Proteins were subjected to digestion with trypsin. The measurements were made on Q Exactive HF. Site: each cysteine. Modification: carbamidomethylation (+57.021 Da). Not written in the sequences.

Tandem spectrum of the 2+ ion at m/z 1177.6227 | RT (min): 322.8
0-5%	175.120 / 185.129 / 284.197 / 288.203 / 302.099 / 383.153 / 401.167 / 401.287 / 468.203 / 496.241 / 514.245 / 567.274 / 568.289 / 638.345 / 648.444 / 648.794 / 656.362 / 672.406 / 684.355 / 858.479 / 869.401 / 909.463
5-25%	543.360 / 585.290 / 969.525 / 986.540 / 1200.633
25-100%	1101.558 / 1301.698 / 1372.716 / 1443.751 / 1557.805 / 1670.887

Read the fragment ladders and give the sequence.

For the precursor at m/z 1177.6227 in charge state 2+, the neutral mass is 2353.231 Da.

From a start of water plus a proton (19.018), the y ions read from the C-terminal end:
y1 175.120: +156.102 = R
y2 288.203: +113.083 = L/I
y3 401.287: +113.084 = L/I
y5 543.360: +142.073 = possibly A + A
y6 672.406: +129.046 = E
y7 858.479: +186.073 = W
y8 986.540: +128.061 = Q
y9 1101.558: +115.018 = D
y10 1200.633: +99.075 = V
y11 1301.698: +101.065 = T
y12 1372.716: +71.018 = A
y13 1443.751: +71.035 = A
y14 1557.805: +114.054 = N
y15 1670.887: +113.082 = L/I
From the final y ion to the whole peptide (MH+): 683.35 = unidentified residues

b series | from N-terminus | start H+ (1.007):
b2 185.129: +184.122 = a gap consistent with A + L/I
b3 284.197: +99.068 = V
b? 585.290: +301.093 = a gap consistent with D + W
b? 684.355: +99.065 = V

Putting the steps together: [184.122]V[301.093]VLNAATVDQWE[142.073]LLR. This is not a full sequence. Leu and Ile weigh the same, so both are written L.

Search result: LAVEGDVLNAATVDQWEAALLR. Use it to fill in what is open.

184.122: LA, 184.121 by calculation
301.093: EGD, 301.091 by calculation
142.073: AA, 142.074 by calculation
Whole peptide: calculated 2353.228 Da, measured 2353.231.

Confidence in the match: 99%
Peaks accounted for: 1557.805 (y14), 1372.716 (y12), 1670.887 (y15), 1443.751 (y13), 1301.698 (y11), 1101.558 (y9), 1200.633 (y10), 986.540 (y8), 585.290 (b6), 969.525 (y8-17), 543.360 (y5), 672.406 (y6), 567.274 (b6-18), 684.355 (b7), 858.479 (y7), 656.362 (a7), 401.167 (int. VEGD), 284.197 (b3), 185.129 (b2), 401.287 (y3), 175.120 (y1), 288.203 (y2), 302.099 (int. EGD)